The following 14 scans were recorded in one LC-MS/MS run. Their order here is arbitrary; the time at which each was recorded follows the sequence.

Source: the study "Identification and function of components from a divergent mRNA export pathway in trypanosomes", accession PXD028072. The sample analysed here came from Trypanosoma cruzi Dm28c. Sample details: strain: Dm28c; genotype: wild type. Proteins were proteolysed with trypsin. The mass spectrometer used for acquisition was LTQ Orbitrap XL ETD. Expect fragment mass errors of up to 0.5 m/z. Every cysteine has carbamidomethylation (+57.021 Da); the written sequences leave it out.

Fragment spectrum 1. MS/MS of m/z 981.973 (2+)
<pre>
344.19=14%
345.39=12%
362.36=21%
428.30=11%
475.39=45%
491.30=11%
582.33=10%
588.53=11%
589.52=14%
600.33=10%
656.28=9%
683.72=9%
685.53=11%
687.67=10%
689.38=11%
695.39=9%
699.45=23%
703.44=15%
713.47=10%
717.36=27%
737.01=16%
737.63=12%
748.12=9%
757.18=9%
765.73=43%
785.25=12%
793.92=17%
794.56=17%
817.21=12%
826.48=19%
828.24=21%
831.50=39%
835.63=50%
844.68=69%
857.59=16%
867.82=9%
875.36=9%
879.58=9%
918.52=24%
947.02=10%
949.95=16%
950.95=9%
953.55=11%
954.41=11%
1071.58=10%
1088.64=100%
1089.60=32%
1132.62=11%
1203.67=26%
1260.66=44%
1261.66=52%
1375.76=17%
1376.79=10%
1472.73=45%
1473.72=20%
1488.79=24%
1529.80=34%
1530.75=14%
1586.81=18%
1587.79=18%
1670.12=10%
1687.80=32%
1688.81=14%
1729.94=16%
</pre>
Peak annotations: 362.36 is y(3) +QSK, 475.39 is y(4) +L, 588.53 is y(5) +I, 717.36 is y(6) +E, 831.50 is y(7) +N, 918.52 is y(8) +S, 1088.64 is y(10) +LG, 1203.67 is y(11) +D, 1260.66 is y(12) +G, 1375.76 is y(13) +D, 1472.73 is y(14) +P, 737.01 is y(14)^2, 1529.80 is y(15) +G, 765.73 is y(15)^2, 1586.81 is y(16) +G, 793.92 is y(16)^2, 1687.80 is y(17) +T, 844.68 is y(17)^2, 491.30 is b(5), 703.44 is b(7) +PD, 875.36 is b(9) +GD, 1132.62 is b(12) +LGS, 1488.79 is b(15) +NEI, 1729.94 is b(17) +LQ, 344.19 is y(3)-H2O, 699.45 is y(6)-H2O, 1071.58 is y(10)-NH3, 835.63 is y(17)-H2O^2, 1089.60 is y(10) M+1, 1376.79 is y(13) M+1, 1473.72 is y(14) M+1, 1530.75 is y(15) M+1, 1587.79 is y(16) M+1, 1688.81 is y(17) M+1
Proposed sequence: FQTGGPDGDLGSNEILQSK [almost certain]
Eluted at 46.8 min

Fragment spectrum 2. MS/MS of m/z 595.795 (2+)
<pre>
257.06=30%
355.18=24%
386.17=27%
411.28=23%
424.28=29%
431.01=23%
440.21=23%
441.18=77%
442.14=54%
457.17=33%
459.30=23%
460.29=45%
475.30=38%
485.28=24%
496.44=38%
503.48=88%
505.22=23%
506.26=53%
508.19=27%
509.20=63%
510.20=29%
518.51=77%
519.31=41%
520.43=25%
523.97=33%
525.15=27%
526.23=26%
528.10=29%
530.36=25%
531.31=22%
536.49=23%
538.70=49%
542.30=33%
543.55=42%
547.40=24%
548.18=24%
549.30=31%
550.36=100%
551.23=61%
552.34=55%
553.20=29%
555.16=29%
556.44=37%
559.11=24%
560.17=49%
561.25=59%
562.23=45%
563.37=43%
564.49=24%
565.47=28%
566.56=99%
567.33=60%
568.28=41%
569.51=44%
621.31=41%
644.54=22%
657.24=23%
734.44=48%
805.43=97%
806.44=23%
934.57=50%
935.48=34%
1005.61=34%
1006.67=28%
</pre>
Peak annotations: 506.26 is y(4), 621.31 is y(5) +D, 734.44 is y(6) +L, 805.43 is y(7) +A, 934.57 is y(8) +E, 1005.61 is y(9) +A, 503.48 is y(9)^2, 257.06 is b(3) +NAA, 386.17 is b(4) +E, 457.17 is b(5) +A, 440.21 is b(5)-NH3, 806.44 is y(7) M+1, 935.48 is y(8) M+1
Proposed sequence: NAAEALDCAKK [almost certain]
Eluted at 19.5 min

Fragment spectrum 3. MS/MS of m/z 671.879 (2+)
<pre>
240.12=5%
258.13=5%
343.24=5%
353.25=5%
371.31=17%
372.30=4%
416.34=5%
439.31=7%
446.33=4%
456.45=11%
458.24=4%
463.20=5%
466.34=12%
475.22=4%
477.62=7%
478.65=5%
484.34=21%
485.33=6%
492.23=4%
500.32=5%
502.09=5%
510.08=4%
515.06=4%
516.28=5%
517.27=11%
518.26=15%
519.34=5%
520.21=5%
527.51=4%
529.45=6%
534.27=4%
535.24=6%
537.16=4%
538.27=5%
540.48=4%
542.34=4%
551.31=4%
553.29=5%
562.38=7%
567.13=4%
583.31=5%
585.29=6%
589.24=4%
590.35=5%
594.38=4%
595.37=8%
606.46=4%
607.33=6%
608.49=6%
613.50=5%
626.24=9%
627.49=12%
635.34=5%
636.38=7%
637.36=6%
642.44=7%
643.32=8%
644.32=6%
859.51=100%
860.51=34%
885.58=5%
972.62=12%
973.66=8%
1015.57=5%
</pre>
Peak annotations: 463.20 is y(4), 562.38 is y(5) +V, 859.51 is y(8) +PSL, 972.62 is y(9) +I, 258.13 is b(3) +GSL, 371.31 is b(4) +I, 484.34 is b(5) +I, 446.33 is y(4)-NH3, 240.12 is b(3)-H2O, 353.25 is b(4)-H2O, 466.34 is b(5)-H2O, 343.24 is a(4), 456.45 is a(5), 372.30 is b(4) M+1, 485.33 is b(5) M+1, 860.51 is y(8) M+1, 973.66 is y(9) M+1
Proposed sequence: GSLIIPSLVGACR [almost certain]
Eluted at 57.1 min

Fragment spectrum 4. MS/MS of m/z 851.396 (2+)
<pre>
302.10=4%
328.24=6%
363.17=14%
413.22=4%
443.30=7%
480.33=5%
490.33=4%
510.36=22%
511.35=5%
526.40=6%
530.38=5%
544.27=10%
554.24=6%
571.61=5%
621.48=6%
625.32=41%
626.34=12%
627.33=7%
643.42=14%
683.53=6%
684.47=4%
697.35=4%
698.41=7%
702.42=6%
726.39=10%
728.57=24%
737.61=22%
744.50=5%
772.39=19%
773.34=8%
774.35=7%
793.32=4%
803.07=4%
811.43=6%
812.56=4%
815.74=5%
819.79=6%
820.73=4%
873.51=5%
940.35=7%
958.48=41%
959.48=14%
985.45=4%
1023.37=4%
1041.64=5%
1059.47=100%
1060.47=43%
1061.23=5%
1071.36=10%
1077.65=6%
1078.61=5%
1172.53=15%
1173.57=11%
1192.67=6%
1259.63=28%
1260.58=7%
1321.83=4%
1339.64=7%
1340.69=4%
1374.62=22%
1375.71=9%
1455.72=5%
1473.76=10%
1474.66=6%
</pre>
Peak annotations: 363.17 is y(3) +SEK, 510.36 is y(4) +F, 625.32 is y(5) +D, 772.39 is y(6) +F, 958.48 is y(8) +EG, 1059.47 is y(9) +T, 1172.53 is y(10) +L, 1259.63 is y(11) +S, 1374.62 is y(12) +D, 1473.76 is y(13) +V, 737.61 is y(13)^2, 328.24 is b(3) +VEV, 443.30 is b(4) +D, 643.42 is b(6) +SL, 744.50 is b(7) +T, 873.51 is b(8) +E, 1077.65 is b(10) +GF, 1192.67 is b(11) +D, 1339.64 is b(12) +F, 811.43 is y(7)-H2O, 940.35 is y(8)-H2O, 1041.64 is y(9)-H2O, 1455.72 is y(13)-H2O, 728.57 is y(13)-H2O^2, 726.39 is b(7)-H2O, 511.35 is y(4) M+1, 626.34 is y(5) M+1, 773.34 is y(6) M+1, 959.48 is y(8) M+1, 1060.47 is y(9) M+1, 1078.61 is b(10) M+1, 1173.57 is y(10) M+1, 1260.58 is y(11) M+1, 1340.69 is b(12) M+1, 1375.71 is y(12) M+1, 1474.66 is y(13) M+1
Proposed sequence: VEVDSLTEGFDFSEK [almost certain]
Eluted at 58.8 min

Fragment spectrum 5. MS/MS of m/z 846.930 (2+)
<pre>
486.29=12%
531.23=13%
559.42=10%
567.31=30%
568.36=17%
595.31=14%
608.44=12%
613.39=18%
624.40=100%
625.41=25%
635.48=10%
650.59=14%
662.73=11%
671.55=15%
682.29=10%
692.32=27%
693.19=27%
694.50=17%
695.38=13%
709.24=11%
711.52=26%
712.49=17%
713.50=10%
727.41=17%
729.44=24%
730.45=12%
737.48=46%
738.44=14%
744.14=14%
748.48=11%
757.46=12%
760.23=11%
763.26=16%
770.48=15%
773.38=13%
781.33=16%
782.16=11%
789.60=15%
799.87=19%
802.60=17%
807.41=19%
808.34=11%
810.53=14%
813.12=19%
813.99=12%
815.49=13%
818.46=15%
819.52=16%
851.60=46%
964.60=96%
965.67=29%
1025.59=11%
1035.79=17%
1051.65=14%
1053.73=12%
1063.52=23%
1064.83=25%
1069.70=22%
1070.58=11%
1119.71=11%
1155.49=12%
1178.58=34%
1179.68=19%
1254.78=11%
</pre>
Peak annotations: 567.31 is y(4), 624.40 is y(5) +G, 737.48 is y(6) +L, 851.60 is y(7) +N, 964.60 is y(8) +L, 1063.52 is y(9) +V, 1178.58 is y(10) +D, 729.44 is b(7), 1069.70 is b(10) +LNL, 1254.78 is b(12) +GQ, 613.39 is b(6)-NH3, 1051.65 is b(10)-H2O, 625.41 is y(5) M+1, 730.45 is b(7) M+1, 738.44 is y(6) M+1, 965.67 is y(8) M+1, 1070.58 is b(10) M+1, 1179.68 is y(10) M+1
Proposed sequence: ANESLDVLNLGQYTR [almost certain]
Eluted at 58.2 min

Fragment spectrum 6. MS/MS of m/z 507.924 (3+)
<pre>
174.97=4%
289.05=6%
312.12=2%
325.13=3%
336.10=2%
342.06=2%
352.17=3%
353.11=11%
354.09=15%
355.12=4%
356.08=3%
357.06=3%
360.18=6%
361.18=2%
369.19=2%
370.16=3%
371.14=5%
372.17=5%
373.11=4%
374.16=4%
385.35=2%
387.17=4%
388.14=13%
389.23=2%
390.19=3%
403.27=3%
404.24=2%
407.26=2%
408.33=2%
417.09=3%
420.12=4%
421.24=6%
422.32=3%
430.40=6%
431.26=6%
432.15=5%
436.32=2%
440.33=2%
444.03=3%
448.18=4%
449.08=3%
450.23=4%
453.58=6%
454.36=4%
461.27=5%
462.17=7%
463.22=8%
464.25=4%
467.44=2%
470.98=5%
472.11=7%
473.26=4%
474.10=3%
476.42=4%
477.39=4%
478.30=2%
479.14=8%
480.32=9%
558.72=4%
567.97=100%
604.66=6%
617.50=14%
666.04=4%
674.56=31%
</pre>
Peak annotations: 387.17 is y(3) +VIR, 567.97 is y(11)^2, 617.50 is y(12)^2 +V, 479.14 is y(14)^3 +SN, 289.05 is b(3) +SSN, 388.14 is b(4) +V, 674.56 is y(13)^2 or b(14)^2, 389.23 is b(4) M+1
Proposed sequence: SSNVPMHGPGGNVIR [almost certain]
Eluted at 29.0 min

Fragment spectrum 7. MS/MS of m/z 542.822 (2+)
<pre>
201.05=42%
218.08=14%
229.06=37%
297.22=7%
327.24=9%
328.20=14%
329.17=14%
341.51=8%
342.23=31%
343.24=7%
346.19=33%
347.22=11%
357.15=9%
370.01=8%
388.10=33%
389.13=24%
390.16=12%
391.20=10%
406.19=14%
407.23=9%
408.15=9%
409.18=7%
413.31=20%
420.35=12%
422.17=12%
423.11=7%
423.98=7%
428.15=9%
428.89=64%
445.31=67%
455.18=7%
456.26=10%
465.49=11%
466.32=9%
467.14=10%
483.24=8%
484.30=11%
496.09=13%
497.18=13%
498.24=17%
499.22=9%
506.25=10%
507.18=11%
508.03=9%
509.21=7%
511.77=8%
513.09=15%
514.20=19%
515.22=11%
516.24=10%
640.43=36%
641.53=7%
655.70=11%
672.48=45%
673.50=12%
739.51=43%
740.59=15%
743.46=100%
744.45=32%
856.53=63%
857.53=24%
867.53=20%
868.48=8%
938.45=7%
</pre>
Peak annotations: 218.08 is y(2) +AK, 346.19 is y(3) +Q, 445.31 is y(4) +V, 672.48 is y(6) +QV, 743.46 is y(7) +A, 856.53 is y(8) +I, 428.89 is y(8)^2, 229.06 is b(2) +DI, 342.23 is b(3) +I, 413.31 is b(4) +A, 640.43 is b(6) +QV, 739.51 is b(7) +V, 867.53 is b(8) +Q, 938.45 is b(9) +A, 328.20 is y(3)-H2O, 329.17 is y(3)-NH3, 201.05 is a(2), 641.53 is b(6) M+1, 673.50 is y(6) M+1, 740.59 is b(7) M+1, 744.45 is y(7) M+1, 857.53 is y(8) M+1, 868.48 is b(8) M+1
Proposed sequence: DIIAQVVQAK [almost certain]
Eluted at 49.7 min

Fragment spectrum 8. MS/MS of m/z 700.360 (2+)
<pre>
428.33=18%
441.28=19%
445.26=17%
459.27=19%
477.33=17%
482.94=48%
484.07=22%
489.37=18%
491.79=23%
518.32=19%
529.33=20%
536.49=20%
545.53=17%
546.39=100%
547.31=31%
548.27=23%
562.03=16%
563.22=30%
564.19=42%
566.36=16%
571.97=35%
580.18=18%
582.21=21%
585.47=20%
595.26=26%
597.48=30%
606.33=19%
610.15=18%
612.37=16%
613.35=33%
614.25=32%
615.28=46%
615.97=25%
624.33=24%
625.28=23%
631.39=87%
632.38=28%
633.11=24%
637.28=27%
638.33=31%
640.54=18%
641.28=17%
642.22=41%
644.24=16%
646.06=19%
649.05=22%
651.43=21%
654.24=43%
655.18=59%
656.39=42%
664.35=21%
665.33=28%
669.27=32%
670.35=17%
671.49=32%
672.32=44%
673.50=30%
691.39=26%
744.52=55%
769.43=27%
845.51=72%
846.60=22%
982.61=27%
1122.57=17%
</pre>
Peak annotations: 631.39 is y(7), 744.52 is y(8) +L, 845.51 is y(9) +T, 982.61 is y(10) +H, 491.79 is y(10)^2, 571.97 is y(11)^2 +C, 615.28 is y(12)^2 +S, 769.43 is b(7), 638.33 is b(6)-H2O, 691.39 is prec-H2O^2, 632.38 is y(7) M+1, 846.60 is y(9) M+1
Proposed sequence: VASCHTLGGTGALR [almost certain]
Eluted at 25.2 min

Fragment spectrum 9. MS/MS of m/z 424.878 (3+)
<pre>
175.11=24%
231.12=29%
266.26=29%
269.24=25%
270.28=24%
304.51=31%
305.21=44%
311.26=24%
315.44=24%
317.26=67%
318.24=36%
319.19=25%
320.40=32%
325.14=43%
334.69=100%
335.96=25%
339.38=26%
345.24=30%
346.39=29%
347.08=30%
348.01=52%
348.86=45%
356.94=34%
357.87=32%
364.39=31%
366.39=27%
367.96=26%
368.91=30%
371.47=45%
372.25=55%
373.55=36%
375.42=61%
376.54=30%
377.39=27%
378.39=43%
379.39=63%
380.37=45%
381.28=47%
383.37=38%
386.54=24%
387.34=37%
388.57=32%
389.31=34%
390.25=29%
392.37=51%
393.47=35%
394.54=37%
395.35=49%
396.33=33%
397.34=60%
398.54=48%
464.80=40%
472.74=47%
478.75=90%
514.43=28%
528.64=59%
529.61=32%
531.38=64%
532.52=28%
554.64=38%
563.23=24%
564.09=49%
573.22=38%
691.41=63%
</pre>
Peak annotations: 317.26 is y(3) +VAK, 531.38 is y(5) +DV, 691.41 is y(6) +C, 478.75 is b(8)^2, 528.64 is b(9)^2 +V, 564.09 is b(10)^2 +A, 266.26 is b(2) or y(5)^2, 532.52 is y(5) M+1
Proposed sequence: KHGVCCDVVAK [almost certain]
Eluted at 16.5 min

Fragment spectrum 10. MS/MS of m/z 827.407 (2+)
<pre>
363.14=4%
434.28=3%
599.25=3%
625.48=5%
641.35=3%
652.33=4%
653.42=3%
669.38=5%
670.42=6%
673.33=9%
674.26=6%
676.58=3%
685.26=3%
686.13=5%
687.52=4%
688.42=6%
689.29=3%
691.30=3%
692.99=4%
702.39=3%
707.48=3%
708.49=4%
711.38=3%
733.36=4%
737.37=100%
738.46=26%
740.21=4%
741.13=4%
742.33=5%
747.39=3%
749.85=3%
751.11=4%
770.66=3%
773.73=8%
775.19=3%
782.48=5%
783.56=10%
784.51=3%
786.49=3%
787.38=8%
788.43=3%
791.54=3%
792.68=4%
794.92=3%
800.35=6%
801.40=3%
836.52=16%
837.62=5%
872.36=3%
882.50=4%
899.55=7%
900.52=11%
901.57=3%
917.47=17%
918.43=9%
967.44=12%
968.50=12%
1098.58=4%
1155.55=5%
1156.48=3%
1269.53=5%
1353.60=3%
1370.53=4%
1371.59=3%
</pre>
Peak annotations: 363.14 is y(3) +STR, 737.37 is y(6) +PNY, 836.52 is y(7) +V, 967.44 is y(8) +M, 1098.58 is y(9) +M, 1155.55 is y(10) +G, 1269.53 is y(11) +N, 1370.53 is y(12) +T, 742.33 is y(13)^2 +I, 917.47 is b(9), 1353.60 is y(12)-NH3, 669.38 is b(7)-H2O, 670.42 is b(7)-NH3, 800.35 is b(8)-H2O, 899.55 is b(9)-H2O, 900.52 is b(9)-NH3, 738.46 is y(6) M+1, 837.62 is y(7) M+1, 901.57 is b(9)-NH3 M+1, 918.43 is b(9) M+1, 1156.48 is y(10) M+1, 1371.59 is y(12) M+1
Proposed sequence: AVITNGMMVPNYSTR [almost certain]
Eluted at 47.4 min

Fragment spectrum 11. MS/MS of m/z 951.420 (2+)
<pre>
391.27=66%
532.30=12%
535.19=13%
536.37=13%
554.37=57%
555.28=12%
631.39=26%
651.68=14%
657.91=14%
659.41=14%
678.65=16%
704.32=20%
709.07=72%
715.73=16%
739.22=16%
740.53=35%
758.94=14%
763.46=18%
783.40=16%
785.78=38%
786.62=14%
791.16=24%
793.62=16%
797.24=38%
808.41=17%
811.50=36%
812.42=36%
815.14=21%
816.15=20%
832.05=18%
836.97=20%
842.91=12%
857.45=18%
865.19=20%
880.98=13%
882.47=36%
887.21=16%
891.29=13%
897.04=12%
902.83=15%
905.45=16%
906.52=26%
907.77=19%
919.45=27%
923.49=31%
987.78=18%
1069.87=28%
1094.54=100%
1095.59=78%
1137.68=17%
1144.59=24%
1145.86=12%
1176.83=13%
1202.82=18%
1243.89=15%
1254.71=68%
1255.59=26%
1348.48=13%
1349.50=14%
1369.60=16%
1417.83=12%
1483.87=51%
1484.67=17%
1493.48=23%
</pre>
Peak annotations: 391.27 is y(3) +PFK, 554.37 is y(4) +Y, 740.53 is y(6) +AD, 811.50 is y(7) +A, 882.47 is y(8) +A, 1094.54 is y(10) +PD, 1254.71 is y(11) +C, 1369.60 is y(12) +D, 1483.87 is y(13) +N, 808.41 is b(7), 905.45 is b(8) +P, 1348.48 is b(13), 631.39 is b(6)-NH3, 1144.59 is b(11)-H2O, 555.28 is y(4) M+1, 1095.59 is y(10) M+1, 1255.59 is y(11) M+1, 1349.50 is b(13) M+1
Proposed sequence: LSAFNDCPDAAADYPFK [almost certain]
Eluted at 53.4 min

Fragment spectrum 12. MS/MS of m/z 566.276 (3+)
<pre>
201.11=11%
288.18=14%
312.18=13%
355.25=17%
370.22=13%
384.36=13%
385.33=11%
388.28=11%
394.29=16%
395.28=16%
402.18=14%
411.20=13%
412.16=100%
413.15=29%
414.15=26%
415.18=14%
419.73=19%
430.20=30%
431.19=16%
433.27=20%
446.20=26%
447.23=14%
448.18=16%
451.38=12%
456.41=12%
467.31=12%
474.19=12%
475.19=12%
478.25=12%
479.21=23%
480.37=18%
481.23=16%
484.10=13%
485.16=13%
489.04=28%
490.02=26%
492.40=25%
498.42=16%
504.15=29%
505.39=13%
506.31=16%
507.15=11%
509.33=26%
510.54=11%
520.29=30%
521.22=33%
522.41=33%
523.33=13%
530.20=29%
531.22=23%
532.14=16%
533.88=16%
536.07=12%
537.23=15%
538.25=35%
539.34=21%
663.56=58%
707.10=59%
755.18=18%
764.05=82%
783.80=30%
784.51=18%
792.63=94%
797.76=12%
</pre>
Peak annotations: 312.18 is y(2) +HR, 663.56 is y(11)^2, 707.10 is y(12)^2 +S, 764.05 is y(13)^2 +N, 792.63 is y(14)^2 +G, 411.20 is b(5)-H2O, 412.16 is b(5)-NH3, 413.15 is b(5)-NH3 M+1
Proposed sequence: LGNSGEELELVEDHR [almost certain]
Eluted at 40.6 min

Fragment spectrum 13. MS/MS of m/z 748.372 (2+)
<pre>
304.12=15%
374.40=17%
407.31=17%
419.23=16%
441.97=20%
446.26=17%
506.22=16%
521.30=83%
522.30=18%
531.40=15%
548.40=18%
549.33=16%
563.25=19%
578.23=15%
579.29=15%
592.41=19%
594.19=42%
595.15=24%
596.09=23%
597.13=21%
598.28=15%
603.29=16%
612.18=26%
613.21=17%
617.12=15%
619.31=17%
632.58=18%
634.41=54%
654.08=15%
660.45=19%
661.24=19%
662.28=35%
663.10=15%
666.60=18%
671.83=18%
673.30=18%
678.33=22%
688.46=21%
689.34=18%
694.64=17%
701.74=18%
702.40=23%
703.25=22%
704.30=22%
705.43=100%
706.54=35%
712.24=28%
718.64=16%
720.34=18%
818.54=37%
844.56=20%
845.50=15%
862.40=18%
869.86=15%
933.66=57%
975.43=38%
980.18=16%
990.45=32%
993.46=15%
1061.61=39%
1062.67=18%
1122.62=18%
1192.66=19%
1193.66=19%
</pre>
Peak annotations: 521.30 is y(5), 634.41 is y(6) +I, 705.43 is y(7) +A, 818.54 is y(8) +I, 933.66 is y(9) +D, 1061.61 is y(10) +Q, 531.40 is y(10)^2, 1192.66 is y(11) +M, 662.28 is y(12)^2 +M, 304.12 is b(3) +TAM, 563.25 is b(5) +MQ, 678.33 is b(6) +D, 862.40 is b(8) +IA, 975.43 is b(9) +I, 1122.62 is b(10) +F, 1193.66 is b(11) +A, 688.46 is y(7)-NH3, 407.31 is a(4), 522.30 is y(5) M+1, 706.54 is y(7) M+1, 1062.67 is y(10) M+1
Proposed sequence: TAMMQDIAIFAGAR [almost certain]
Eluted at 61.2 min

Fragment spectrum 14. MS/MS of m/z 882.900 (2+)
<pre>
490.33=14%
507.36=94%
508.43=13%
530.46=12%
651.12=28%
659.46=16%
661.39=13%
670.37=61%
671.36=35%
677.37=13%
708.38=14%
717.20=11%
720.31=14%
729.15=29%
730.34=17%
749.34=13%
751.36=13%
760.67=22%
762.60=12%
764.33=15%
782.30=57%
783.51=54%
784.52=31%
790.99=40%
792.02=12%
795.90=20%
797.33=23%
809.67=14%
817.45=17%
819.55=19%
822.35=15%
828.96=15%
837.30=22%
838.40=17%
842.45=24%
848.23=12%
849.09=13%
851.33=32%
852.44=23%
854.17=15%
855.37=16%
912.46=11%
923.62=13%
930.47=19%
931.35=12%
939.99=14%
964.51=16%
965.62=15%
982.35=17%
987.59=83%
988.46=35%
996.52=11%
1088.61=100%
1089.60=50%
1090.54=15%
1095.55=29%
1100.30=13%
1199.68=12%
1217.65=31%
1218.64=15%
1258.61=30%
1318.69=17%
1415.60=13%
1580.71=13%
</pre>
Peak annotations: 507.36 is y(4), 670.37 is y(5) +Y, 783.51 is y(6) +L, 930.47 is y(7) +M(ox), 987.59 is y(8) +G, 1088.61 is y(9) +T, 1217.65 is y(10) +E, 1318.69 is y(11) +T, 1580.71 is y(13) +FD, 790.99 is y(13)^2, 677.37 is b(6), 1095.55 is b(10), 1258.61 is b(11) +Y, 490.33 is y(4)-NH3, 530.46 is b(5)-H2O, 659.46 is b(6)-H2O, 817.45 is b(8)-H2O, 964.51 is b(9)-H2O, 508.43 is y(4) M+1, 784.52 is y(6) M+1, 931.35 is y(7) M+1, 988.46 is y(8) M+1, 1089.60 is y(9) M+1, 1218.64 is y(10) M+1
Proposed sequence: IAFDTETGM(ox)LYCTAR [almost certain]
Eluted at 49.1 min